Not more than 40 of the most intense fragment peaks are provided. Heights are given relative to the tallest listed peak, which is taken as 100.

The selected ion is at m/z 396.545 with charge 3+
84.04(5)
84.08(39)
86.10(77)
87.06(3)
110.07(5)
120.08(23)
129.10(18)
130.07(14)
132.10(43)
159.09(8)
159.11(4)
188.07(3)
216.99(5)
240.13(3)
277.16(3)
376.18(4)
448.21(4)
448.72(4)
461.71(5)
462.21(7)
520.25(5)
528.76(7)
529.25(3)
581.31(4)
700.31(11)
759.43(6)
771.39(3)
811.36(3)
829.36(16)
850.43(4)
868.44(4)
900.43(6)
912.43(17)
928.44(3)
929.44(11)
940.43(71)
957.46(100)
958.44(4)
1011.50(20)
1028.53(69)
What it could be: {"KENERWNVI": 0.90}
Mods: none; Calculated monoisotopic mass: 1186.6095 Da; Bond coverage: 2 of 8; Organism: Homo sapiens; Measured neutral mass: 1186.613 Da
Peak annotations: 132.10 [y1 +I] | 957.46 [b7] | 528.76 [b8(2+) +V] | 240.13 [b2-H2O] | 940.43 [b7-NH3] | 520.25 [b8-NH3(2+)] | 84.04 [immonium E-H2O] | 84.08 [immonium K-NH3] | 86.10 [immonium L/I] | 87.06 [immonium N] | 159.09 [immonium W]

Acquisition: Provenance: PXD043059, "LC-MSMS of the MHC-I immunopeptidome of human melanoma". The specimen is from Homo sapiens. The spectra come from peptides that were not subjected to protease digestion. Instrument: orbitrap.